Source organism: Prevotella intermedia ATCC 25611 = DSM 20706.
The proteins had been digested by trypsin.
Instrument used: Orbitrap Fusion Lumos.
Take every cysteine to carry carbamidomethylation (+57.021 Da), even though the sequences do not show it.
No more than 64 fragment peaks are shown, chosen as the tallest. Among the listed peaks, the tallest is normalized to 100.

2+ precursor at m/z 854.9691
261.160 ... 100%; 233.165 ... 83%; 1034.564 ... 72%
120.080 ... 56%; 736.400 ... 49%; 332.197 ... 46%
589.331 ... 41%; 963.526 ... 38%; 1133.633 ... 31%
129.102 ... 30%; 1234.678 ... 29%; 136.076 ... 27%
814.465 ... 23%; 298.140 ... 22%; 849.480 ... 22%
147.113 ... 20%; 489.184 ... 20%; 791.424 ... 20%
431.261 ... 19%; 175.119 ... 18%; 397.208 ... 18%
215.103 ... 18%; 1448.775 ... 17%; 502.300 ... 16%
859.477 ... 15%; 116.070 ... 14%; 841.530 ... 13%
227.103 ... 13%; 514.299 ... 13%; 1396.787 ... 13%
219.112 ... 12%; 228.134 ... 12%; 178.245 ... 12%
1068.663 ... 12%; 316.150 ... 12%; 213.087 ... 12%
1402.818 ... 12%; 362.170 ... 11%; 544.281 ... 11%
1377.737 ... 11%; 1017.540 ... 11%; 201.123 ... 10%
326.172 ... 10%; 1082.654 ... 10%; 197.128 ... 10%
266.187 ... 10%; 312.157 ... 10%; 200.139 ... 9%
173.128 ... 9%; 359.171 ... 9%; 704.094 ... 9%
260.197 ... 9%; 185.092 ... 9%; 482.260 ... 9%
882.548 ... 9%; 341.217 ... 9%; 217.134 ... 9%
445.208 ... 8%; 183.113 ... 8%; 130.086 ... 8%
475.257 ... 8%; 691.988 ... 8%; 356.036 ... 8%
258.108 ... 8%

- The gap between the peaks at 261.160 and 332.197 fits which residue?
  The gap amounts to 71.037; the matching residue is alanine (A) at residue mass 71.037.

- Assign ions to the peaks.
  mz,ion
147.113,y1
260.197,y2
431.261,y4
502.300,y5
589.331,y6
736.400,y7
849.480,y8
963.526,y9
1034.564,y10
1133.633,y11
1234.678,y12
1377.737,y13
1448.775,y14
261.160,b2
332.197,b3
475.257,b4
129.102,y1-18
130.086,y1-17
1017.540,y10-17
233.165,a2
173.128,internal TV-28
183.113,internal TV-18
200.139,internal NI-28
201.123,internal TV
215.103,internal AE(+14.02)
219.112,internal FA
228.134,internal NI
298.140,internal AE(+14.02)T-18
316.150,internal AE(+14.02)T
362.170,internal FAE(+14.02)
120.080,imm F

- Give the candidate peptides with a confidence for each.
  LFAE(+14.02)TVANIFSANGIK
P(correct): 90%